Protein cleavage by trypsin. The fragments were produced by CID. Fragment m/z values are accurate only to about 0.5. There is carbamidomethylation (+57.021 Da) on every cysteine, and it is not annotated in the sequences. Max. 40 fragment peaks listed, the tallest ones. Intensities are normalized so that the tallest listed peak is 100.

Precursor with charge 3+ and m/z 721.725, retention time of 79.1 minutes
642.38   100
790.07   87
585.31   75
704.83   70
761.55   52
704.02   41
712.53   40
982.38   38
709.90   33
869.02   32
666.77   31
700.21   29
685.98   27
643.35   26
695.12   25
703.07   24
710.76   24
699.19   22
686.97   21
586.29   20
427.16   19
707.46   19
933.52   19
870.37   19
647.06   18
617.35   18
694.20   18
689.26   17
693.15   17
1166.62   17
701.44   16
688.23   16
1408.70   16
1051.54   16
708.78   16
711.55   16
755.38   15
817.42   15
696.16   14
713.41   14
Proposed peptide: AIIEPGNQEVEIDLGPISLR, probability 90%
Share of listed intensity explained: 54%
Identified fragments: y6 (642.38), b15^2 (790.07), y5 (585.31), b13^2 (704.83), b14^2 (761.55), y16^2 (869.02), y6 isotope (643.35), b7 (695.12), y5 isotope (586.29), b4 (427.16), y17^2 (933.52), y8 (870.37), b12^2 (647.06), b13 (1408.70), b10 (1051.54), y7 (755.38), b7 isotope (696.16)